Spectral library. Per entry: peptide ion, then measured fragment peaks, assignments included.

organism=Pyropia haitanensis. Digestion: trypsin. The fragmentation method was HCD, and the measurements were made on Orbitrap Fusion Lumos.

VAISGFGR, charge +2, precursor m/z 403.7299
112.088	2 = imm(R-NH3)
113.070	1
115.087	2
116.071	3
120.081	3 = imm(F)
130.097	1
136.075	1
143.118	16 = a2
144.124	2
157.108	1 = y1-H2O
157.134	5 = int AI-CO
158.059	2
158.093	9 = y1-NH3
171.113	13 = b2
172.112	2
173.128	2 = int IS-CO
175.119	100 = y1
178.238	3
185.130	2 = int AI
191.087	1
201.125	5 = int IS
215.115	4 = y2-NH3
229.119	8
230.116	1
232.143	1 = y2
255.110	3
273.121	20
280.216	1
284.198	1 = b3
290.147	5
302.150	1
302.966	2
324.204	7
325.202	2
362.183	2 = y3-NH3
368.196	1
369.175	1
379.208	1 = y3
382.178	2
385.072	6
385.221	4
386.083	2
386.205	11
388.661	1
397.175	2
409.183	1
412.180	2
418.187	7
419.202	3 = y4-NH3
420.994	1
427.192	3
427.686	2
436.233	11 = y4
505.247	2
506.240	4 = y5-NH3
523.264	49 = y5
533.249	1
548.735	2
618.337	1 = y6-H2O
619.326	2 = y6-NH3
620.291	1
636.349	28 = y6
649.244	2
707.384	20 = y7
P(correct): 99%

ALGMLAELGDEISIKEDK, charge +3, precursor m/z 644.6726
157.134	96 = a2
161.075	9 = int GM-CO
173.092	9 = int AE-CO
175.121	6
178.207	11
178.246	14
185.129	43 = b2
189.071	9 = int GM
201.087	15 = int AE
215.140	6
217.137	6
223.145	5
242.151	56 = b3
243.151	8
257.132	6
262.140	13 = y2
297.195	18
302.156	30 = int LGM
314.174	24 = int LAE
328.170	6
345.200	9 = a4
373.187	26 = b4
391.187	13 = y3
415.184	5 = int ELGD
426.243	5
441.251	6
458.278	8
474.247	5
486.266	7 = b5
501.280	5 = y4-H2O
502.236	12
519.284	30 = y4
567.292	13 = y10^2
587.313	9
597.290	5
615.306	9 = y11-NH3^2
616.347	5
617.363	5
623.837	26 = y11^2
632.369	11 = y5
679.341	10 = y12-H2O^2
679.855	11 = y12-NH3^2
688.365	17 = y12^2
701.377	5 = y6-H2O
719.400	47 = y6
723.880	34 = y13^2
780.417	26 = y14^2
815.408	5
832.479	21 = y7
845.942	7 = y15^2
874.461	25 = y16^2
961.527	16 = y8
987.481	7
1076.558	20 = y9
1115.585	7 = y10-H2O
1116.569	6 = y10-NH3
1133.578	100 = y10
1136.572	5
1246.664	50 = y11
1357.697	7 = y12-H2O
1358.671	5 = y12-NH3
1375.699	28 = y12
1446.739	22 = y13
1448.739	6
P(correct): 99%